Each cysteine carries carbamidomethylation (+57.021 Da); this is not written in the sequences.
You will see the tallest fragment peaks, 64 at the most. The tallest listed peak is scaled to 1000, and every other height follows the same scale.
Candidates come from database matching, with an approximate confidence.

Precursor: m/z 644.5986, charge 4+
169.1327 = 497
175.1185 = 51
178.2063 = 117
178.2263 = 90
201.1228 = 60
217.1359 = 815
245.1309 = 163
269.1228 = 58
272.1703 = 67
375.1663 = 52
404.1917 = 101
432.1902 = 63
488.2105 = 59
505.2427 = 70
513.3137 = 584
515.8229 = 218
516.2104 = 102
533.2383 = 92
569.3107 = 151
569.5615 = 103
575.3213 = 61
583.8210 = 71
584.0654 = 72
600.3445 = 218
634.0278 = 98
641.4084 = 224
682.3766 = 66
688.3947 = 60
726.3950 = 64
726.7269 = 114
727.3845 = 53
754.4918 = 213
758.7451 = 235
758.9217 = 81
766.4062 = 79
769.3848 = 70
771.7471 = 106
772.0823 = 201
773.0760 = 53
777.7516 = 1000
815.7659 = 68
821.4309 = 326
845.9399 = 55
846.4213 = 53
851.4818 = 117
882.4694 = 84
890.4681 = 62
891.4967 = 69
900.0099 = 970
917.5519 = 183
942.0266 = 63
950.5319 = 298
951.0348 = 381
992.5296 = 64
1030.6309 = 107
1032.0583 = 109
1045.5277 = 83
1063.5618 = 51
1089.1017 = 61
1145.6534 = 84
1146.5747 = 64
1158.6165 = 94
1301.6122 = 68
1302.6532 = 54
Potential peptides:
1. IMGPNYTPGKK[GG]EDLYLKPIQR: very likely
2. IMGPNYTPGK[GG]KEDLYLKPIQR: long shot
The peaks do not settle the modification site.
Elemental formula: C116H187N31O33S | Share of listed intensity explained: 71% | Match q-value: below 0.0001 | Taxon: Homo sapiens | Measured neutral mass: 2574.365 Da | Order taken from the database: G9-K10, K11-E12, P18-Q20
Labelled peaks (first sequence):
- y1, 175.1185
- a2, 217.1359
- b2, 245.1309
- internal-GPN, 269.1228
- internal-PNY, 375.1663
- internal-GPNY, 432.1902
- y4, 513.3137
- y8(2+), 515.8229
- y18(4+), 569.3107
- y18(4+) isotope, 569.5615
- y14(3+), 600.3445
- y15(3+), 634.0278
- y5, 641.4084
- y17(3+), 726.3950
- y17(3+) isotope, 726.7269
- y6, 754.4918
- y18(3+), 758.7451
- y11(2+), 758.9217
- internal-PGKK[GG]ED, 769.3848
- y19(3+), 777.7516
- y20(3+), 821.4309
- y13(2+), 851.4818
- y14-NH3(2+), 891.4967
- y14(2+), 900.0099
- y7, 917.5519
- y15-NH3(2+), 942.0266
- y15(2+), 950.5319
- y15(2+) isotope, 951.0348
- y8, 1030.6309
- y16(2+), 1032.0583
- y9, 1145.6534

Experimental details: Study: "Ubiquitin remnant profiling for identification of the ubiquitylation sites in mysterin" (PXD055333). Sample origin: Homo sapiens. The sample was digested using trypsin. Instrument = Orbitrap Fusion Lumos; fragmentation = HCD.